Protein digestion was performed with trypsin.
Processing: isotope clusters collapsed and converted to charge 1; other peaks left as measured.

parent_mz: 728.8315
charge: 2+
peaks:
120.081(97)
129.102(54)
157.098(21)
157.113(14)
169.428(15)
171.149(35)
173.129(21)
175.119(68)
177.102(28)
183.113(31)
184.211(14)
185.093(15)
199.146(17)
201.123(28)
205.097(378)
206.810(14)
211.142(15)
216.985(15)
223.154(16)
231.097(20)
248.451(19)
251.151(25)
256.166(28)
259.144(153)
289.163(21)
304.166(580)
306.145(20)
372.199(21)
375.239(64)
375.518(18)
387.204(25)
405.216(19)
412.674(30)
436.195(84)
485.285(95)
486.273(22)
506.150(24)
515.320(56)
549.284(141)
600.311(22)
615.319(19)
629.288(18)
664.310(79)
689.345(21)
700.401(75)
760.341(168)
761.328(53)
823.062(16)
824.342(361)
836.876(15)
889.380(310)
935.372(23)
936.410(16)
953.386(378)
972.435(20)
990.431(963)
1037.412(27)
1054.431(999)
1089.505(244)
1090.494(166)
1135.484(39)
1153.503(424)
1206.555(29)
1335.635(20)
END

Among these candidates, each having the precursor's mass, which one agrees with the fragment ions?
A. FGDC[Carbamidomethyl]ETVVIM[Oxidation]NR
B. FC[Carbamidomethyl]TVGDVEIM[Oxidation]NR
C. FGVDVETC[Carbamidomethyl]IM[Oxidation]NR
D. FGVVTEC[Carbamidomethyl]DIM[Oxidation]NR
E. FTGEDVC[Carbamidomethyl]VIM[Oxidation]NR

Chosen: D (FGVVTEC[Carbamidomethyl]DIM[Oxidation]NR). The b and y ion matches total 5 for A, 4 for B, 7 for C, 12 for D and 5 for E.

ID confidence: high
Marked peaks: Imm-F 120.08; internal GV-CO 129.10; internal GV 157.10; internal VV-CO 171.15; internal VT-CO 173.13; y1 175.12; a2 177.10; internal VT-H2O 183.11; internal VV 199.15; internal VT 201.12; b2 205.10; internal TE 231.10; internal GVV 256.17; y2 289.16; b3 304.17; y3-CH4SO 372.20; y6 2+ 412.67; y3 436.20; y4-CH4SO 485.29; b5-H2O 486.27; y4 549.28; y5-CH4SO 600.31; b6-H2O 615.32; y5 664.31; y6-CH4SO 760.34; y6 824.34; y7-CH4SO 889.38; y7-H2O 935.37; y7 953.39; y8-CH4SO 990.43; y8-NH3 1037.41; y8 1054.43; y9-CH4SO 1089.51; y9-H2O 1135.48; y9 1153.50